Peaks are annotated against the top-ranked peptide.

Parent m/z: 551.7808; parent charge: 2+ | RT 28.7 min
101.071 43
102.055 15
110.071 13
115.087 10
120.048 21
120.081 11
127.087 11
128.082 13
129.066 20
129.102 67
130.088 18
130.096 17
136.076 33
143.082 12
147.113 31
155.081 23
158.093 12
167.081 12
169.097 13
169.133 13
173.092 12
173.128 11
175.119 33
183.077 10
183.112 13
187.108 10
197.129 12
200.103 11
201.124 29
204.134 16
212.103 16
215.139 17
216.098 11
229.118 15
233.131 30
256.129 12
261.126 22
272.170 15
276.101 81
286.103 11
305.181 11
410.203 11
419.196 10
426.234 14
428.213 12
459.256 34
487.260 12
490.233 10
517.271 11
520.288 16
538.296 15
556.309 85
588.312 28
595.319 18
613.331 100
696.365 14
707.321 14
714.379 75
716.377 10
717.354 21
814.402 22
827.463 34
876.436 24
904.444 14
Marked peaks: y1 +K (147.113); y2 +G (204.134); y3 +T (305.181); y5 +PG (459.256); y6 +P (556.309); y7 +G (613.331); y8 +T (714.379); y9 +L (827.463); b2 +GA (129.066); b3 +M[Oxidation] (276.101); b5 +LT (490.233); y1-H2O (129.102); y1-NH3 (130.088); y2-NH3 (187.108); y6-H2O (538.296); y7-H2O (595.319); y8-H2O (696.365); b3-CH4SO (212.103); b5-CH4SO (426.234); a2 (101.071); internal GP-CO (127.087); internal GP (155.081); internal LT-H2O (197.129); internal LT (215.139); internal GTG (216.098); internal M[Oxidation]L-CO (233.131); internal TGP (256.129); internal M[Oxidation]L (261.126); internal PPGTG (410.203); internal M[Oxidation]LTG (419.196)
Sequences that fit: {"GAM[Oxidation]LTGPPGTGK": 0.99}
Mods: oxidation on M3; Calculated mass: 1101.5488 Da; Precursor error: -1.6 ppm; Intensity explained: 62%; Cleavages seen: 9 of 11; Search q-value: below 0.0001; Source protein: AFG3 like matrix AAA peptidase subunit 2, isoform A (Afg3l2, Q8T4G5); Species: Drosophila melanogaster; Measured neutral mass: 1101.547 Da

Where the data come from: Sample from Drosophila melanogaster. Enzymatic digestion was performed using trypsin. Note that the data were acquired on Q Exactive with HCD fragmentation.